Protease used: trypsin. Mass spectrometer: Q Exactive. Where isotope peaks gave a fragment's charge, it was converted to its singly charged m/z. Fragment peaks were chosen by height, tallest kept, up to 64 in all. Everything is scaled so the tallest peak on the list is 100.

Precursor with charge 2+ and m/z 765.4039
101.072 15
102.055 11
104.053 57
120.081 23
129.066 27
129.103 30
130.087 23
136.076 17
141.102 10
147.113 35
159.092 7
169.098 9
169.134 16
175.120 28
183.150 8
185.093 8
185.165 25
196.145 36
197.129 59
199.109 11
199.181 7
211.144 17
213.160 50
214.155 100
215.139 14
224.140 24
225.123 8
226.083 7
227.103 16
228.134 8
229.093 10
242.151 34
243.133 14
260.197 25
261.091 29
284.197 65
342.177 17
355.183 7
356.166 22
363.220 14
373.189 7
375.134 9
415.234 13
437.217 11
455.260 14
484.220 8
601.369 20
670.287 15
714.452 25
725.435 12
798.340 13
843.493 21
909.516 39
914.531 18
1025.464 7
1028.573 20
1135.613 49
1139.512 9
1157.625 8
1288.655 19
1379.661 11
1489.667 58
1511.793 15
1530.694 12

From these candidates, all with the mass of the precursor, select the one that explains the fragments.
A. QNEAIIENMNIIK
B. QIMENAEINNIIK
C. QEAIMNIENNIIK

B, that is, QIMENAEINNIIK.

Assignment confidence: firm, 99%
Fragment assignments: 214.155 a2, 104.053 imm. M, 147.113 y1, 242.151 b2, 129.103 y1-H2O, 260.197 y2, 714.452 y6, 224.140 b2-H2O, 130.087 y1-NH3, 356.166 b3-NH3, 843.493 y7, 601.369 y5, 1028.573 y9, 1288.655 y11, 914.531 y8, 342.177 int. INN, 670.287 b6-NH3, 101.072 a1, 455.260 int. INNI, 798.340 b7-H2O, 102.055 imm. E, 1139.512 b10-H2O, 375.134 int. MEN, 225.123 b2-NH3, 484.220 b4-H2O, 1157.625 y10, 373.189 b3, 355.183 b3-H2O, 1025.464 b9-H2O